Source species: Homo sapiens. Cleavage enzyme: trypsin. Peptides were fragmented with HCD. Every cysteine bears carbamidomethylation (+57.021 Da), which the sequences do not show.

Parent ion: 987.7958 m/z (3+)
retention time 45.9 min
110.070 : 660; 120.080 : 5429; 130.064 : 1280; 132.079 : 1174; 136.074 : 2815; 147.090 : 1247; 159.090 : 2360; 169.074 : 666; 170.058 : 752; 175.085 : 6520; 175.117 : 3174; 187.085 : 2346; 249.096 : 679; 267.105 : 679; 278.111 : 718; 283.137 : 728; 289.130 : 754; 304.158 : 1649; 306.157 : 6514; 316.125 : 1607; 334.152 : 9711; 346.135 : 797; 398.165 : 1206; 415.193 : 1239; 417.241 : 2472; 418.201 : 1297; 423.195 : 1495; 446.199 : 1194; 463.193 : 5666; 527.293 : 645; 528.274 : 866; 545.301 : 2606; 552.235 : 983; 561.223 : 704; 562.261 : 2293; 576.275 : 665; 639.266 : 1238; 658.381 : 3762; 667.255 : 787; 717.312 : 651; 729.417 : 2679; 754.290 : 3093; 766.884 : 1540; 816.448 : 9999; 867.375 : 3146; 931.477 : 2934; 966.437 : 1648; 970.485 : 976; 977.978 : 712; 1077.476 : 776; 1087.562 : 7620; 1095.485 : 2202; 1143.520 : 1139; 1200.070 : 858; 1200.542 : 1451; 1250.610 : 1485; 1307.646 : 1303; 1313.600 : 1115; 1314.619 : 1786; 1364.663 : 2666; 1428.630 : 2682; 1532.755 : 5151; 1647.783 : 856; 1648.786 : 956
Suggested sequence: FWEVISDEHGIDPAGGYVGDSALQLER picked at isotope +1
Estimated confidence: 90%
Theoretical neutral mass: 2959.3988 Da
Intensity explained: 72%
Cleavages seen: 17 of 26
Peaks accounted for: [(816.448, "y7"), (334.152, "b2"), (1087.562, "y10"), (306.157, "a2"), (463.193, "b3"), (120.080, "imm. F"), (1532.755, "y15"), (658.381, "y5"), (175.117, "y1"), (931.477, "y8"), (136.074, "imm. Y"), (1428.630, "b12"), (729.417, "y6"), (1364.663, "y13"), (545.301, "y4"), (417.241, "y3"), (159.090, "imm. W"), (562.261, "b4"), (304.158, "y2"), (316.125, "int. WE"), (766.884, "y15^2"), (423.195, "int. HGID"), (1307.646, "y12"), (415.193, "int. WEV"), (446.199, "int. PAGGY"), (1313.600, "b11"), (970.485, "y9-H2O"), (1648.786, "y16+i"), (528.274, "y4-NH3"), (1200.070, "y23^2"), (1647.783, "y16"), (283.137, "int. PAGG"), (278.111, "int. GGY"), (977.978, "y19^2"), (267.105, "int. EH"), (249.096, "int. EH-H2O"), (110.070, "imm. H"), (527.293, "y4-H2O")]